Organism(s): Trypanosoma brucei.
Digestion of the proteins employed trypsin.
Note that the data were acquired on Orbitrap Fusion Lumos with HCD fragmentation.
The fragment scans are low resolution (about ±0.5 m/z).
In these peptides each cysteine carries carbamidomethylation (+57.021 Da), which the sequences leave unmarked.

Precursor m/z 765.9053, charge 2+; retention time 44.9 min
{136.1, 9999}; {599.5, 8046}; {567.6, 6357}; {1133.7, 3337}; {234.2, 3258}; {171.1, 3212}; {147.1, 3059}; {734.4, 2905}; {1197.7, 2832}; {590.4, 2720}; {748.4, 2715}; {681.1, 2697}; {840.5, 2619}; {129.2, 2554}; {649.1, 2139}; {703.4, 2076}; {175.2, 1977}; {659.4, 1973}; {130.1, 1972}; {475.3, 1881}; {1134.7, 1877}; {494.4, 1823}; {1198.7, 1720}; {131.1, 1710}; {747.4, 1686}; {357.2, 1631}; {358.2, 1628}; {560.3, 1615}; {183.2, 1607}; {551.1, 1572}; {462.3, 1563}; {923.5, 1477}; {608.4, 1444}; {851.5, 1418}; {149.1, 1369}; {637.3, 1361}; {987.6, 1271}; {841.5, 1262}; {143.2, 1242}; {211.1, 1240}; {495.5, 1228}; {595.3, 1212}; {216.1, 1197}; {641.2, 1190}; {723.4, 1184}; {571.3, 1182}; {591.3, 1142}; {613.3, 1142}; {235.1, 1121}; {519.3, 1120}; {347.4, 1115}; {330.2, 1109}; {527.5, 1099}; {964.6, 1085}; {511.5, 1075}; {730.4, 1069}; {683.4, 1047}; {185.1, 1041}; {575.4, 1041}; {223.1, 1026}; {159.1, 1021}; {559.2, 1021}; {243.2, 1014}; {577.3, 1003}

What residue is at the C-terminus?
That is lysine (K).

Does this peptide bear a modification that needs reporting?
Yes, the peptide has oxidation on M6.

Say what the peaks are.
147.1	y1
234.2	y2
347.4	y3
475.3	y5
590.4	y6
703.4	y7
840.5	y8
987.6	y9
494.4	y9²⁺
1197.7	y11
599.5	y11²⁺
681.1	y12²⁺
171.1	b2
129.2	y1-H2O
330.2	y3-NH3
923.5	b8-H2O
143.2	a2
136.1	immonium Y
591.3	y6 13C
841.5	y8 13C
1198.7	y11 13C

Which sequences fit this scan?
VAYPLM[Oxidation]HIDGALSK (confident)

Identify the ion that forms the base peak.
The peak at m/z 136.1 comes from immonium Y, that is, the immonium ion of tyrosine.

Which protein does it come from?
Phosphoenolpyruvate carboxykinase (ATP), glycosomal (P13735), residues 308 to 321.

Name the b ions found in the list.
b2.